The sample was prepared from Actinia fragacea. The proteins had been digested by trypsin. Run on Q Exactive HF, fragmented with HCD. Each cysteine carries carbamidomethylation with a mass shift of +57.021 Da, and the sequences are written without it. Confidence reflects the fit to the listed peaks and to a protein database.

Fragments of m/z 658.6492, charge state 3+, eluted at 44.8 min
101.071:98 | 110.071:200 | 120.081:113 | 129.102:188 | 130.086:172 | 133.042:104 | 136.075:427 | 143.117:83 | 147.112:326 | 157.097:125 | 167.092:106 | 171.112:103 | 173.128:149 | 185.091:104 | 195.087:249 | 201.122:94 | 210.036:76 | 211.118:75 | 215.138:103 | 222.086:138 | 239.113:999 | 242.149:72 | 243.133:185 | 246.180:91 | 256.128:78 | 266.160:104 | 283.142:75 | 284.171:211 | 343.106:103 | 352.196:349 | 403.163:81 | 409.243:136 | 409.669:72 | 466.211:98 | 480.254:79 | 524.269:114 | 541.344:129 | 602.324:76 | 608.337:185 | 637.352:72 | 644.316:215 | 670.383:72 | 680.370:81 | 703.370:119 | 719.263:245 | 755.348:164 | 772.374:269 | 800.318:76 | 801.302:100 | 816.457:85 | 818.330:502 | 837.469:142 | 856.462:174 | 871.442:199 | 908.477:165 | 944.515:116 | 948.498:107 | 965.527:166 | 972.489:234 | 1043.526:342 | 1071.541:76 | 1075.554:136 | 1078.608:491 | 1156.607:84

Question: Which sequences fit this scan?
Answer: SPAM[+15.9949]SDNVLATVQSCIHK
Probability: 98%

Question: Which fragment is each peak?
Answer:
- immonium Q, 101.071
- immonium H, 110.071
- y1-H2O, 129.102
- y1-NH3, 130.086
- immonium C(cam), 133.042
- y1, 147.112
- a2, 157.097
- b2, 185.091
- b3, 256.128
- y2-H2O, 266.160
- y2, 284.171
- b4, 403.163
- y5, 644.316
- b7, 719.263
- y6-NH3, 755.348
- y6, 772.374
- b8-H2O, 800.318
- b8-NH3, 801.302
- b8, 818.330
- y7, 871.442
- y8, 972.489
- y9, 1043.526
- y10, 1156.607

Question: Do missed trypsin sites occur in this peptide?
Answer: None.

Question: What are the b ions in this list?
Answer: b2, b3, b4, b7 and b8.

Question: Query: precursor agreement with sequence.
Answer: The calculated m/z equals 658.6522; accordingly, the error equals -4.5 ppm.

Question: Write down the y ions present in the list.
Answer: y1, y2, y5, y6, y7, y8, y9 and y10.